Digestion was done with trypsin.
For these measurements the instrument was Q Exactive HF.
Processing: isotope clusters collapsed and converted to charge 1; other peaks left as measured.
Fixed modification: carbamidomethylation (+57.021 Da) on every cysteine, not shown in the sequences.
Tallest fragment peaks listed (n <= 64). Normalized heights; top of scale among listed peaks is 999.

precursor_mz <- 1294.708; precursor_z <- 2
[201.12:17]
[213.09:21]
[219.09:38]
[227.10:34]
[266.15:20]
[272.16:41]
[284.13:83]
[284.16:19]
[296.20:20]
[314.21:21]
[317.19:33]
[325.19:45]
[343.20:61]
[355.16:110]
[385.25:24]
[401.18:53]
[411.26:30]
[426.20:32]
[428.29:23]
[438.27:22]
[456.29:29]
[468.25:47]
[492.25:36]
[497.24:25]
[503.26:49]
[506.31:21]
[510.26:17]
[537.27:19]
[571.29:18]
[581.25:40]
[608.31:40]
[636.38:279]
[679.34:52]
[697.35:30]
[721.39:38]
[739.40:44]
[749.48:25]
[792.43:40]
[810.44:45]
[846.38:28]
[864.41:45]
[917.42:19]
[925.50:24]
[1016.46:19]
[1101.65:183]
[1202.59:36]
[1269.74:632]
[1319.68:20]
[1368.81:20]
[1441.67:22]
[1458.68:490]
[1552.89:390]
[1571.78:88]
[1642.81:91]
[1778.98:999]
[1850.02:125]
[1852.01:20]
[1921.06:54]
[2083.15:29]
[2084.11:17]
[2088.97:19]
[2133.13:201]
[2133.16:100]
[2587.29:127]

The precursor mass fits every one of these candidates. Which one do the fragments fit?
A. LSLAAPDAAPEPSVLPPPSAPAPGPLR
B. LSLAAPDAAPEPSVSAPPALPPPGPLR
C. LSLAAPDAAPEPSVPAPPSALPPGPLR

Option: C; peptide: LSLAAPDAAPEPSVPAPPSALPPGPLR.

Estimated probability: 0.99
Peak labels:
  1778.98 y18
  1269.74 y13
  1552.89 y16
  636.38 y6
  2133.13 y22
  1101.65 y11
  1850.02 y19
  355.16 int. AAPD
  284.13 int. APD
  343.20 int. SLAA
  1921.06 y20
  810.44 b9
  739.40 b8
  272.16 int. SLA
  792.43 b9-H2O
  721.39 b8-H2O
  1202.59 b13-H2O
  227.10 int. PE
  456.29 b5
  749.48 y7
  925.50 y19²⁺
  385.25 b4
  428.29 a5
  438.27 b5-H2O
  213.09 int. PD
  314.21 b3
  1368.81 y14
  1319.68 b14
  266.15 int. PAP
  296.20 b3-H2O
  284.16 int. PSV
  510.26 int. PEPSV
  201.12 b2